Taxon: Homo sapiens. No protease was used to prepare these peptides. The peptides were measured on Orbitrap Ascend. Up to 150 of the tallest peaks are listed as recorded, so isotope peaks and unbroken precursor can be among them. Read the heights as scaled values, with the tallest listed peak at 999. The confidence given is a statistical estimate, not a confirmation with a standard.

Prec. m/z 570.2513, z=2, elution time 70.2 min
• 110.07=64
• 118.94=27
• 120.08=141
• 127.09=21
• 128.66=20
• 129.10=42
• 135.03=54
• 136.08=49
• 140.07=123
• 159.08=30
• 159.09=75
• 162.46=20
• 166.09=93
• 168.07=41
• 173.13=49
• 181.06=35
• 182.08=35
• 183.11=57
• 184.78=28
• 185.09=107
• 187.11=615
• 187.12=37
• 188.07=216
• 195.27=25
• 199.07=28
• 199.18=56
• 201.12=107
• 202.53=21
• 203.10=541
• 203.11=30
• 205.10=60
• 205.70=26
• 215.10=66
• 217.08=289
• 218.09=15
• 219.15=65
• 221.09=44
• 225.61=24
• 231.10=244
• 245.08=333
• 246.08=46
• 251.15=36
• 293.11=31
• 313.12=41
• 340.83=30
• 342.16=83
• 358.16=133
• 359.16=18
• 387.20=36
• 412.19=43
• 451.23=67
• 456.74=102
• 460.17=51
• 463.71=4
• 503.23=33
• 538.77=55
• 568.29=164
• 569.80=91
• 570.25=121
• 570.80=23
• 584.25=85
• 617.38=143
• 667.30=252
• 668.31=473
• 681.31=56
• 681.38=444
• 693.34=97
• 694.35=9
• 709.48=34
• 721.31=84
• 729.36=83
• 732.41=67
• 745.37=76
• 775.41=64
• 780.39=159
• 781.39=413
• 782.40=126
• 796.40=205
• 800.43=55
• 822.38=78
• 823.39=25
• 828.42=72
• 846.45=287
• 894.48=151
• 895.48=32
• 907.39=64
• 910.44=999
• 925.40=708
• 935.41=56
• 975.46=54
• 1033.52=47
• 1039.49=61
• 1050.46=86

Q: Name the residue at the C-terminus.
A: W, that is, tryptophan.

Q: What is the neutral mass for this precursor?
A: 1138.488 Da, obtained as 2 × (m/z − 1.00728).

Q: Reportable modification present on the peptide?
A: None to report.

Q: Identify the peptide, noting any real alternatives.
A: DVCETHLHW [confident]

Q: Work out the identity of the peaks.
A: 110.07 -> Imm-H, 159.09 -> Imm-W, 187.11 -> a2+, 205.10 -> y1+, 215.10 -> b2+, 342.16 -> y2+, 570.25 -> prec++, 693.34 -> y5+, 694.35 -> y5+ M+1, 822.38 -> y6+, 823.39 -> y6+ M+1, 907.39 -> y7-H2O+, 925.40 -> y7+, 935.41 -> b8+
Further peaks fit a co-eluting peptide: TENDIRVM[+15.9949]F, charge 2, m/z 570.77; its peaks: 166.09 -> y1+, 231.10 -> b2+, 313.12 -> y2+, 412.19 -> y3+, 460.17 -> b4+, 568.29 -> y4+, 681.38 -> y5+, 729.36 -> b6+, 796.40 -> y6+, 828.42 -> b7+, 910.44 -> y7+, 975.46 -> b8+, 1039.49 -> y8+